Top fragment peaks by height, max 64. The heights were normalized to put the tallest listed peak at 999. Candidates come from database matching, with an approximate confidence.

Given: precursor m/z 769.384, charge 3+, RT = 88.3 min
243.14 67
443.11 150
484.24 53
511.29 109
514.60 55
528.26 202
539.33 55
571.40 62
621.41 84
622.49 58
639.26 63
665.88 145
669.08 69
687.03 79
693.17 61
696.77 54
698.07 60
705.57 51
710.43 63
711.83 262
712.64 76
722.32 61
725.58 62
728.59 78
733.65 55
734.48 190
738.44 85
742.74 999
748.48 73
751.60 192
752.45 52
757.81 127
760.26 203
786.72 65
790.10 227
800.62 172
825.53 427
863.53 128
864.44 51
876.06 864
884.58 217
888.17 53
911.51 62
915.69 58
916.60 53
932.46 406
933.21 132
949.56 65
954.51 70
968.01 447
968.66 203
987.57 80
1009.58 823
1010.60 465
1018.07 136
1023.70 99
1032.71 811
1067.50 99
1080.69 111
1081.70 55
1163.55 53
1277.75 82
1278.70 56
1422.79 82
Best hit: [+57.0215]-GQEALTARPGEYLEPVDFEK
Probability: 65%
Lower-ranked matches: none in contention
Neutral mass: 2305.130 Da
Explained peaks: b2 (243.14), b8(2+) or b4 (443.11), b5-NH3 (539.33), b12(2+) (665.88), b7-H2O (710.43), y12(2+) (711.83), b13(2+) (722.32), b7 (728.59), y6 (734.48), y13(2+) (790.10), y14(2+) (825.53), y7 (863.53), y7 isotope (864.44), y15(2+) (876.06), b8 (884.58), y16(2+) (932.46), y17(2+) (968.01), y18-H2O(2+) (1023.70), y18(2+) (1032.71), b19(2+) (1080.69), y12 (1422.79)

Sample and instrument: Sampled organism(s): Staphylococcus aureus subsp. aureus str. Newman. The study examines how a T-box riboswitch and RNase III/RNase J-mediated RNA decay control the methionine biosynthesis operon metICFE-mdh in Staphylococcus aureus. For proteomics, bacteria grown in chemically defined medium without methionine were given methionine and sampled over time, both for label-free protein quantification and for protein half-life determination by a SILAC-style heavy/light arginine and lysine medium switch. The sample: strain: Newman; material: cells; medium: chemically defined medium without methionine; treatment: methionine addition after methionine deprivation; dose: 10 mM methionine; time: 240 min after methionine addition; method: Orbitrap Elite, label-free. Digestion was done with trypsin. Which fragmentation method? CID. MS2 resolution: low (0.5 m/z tolerance).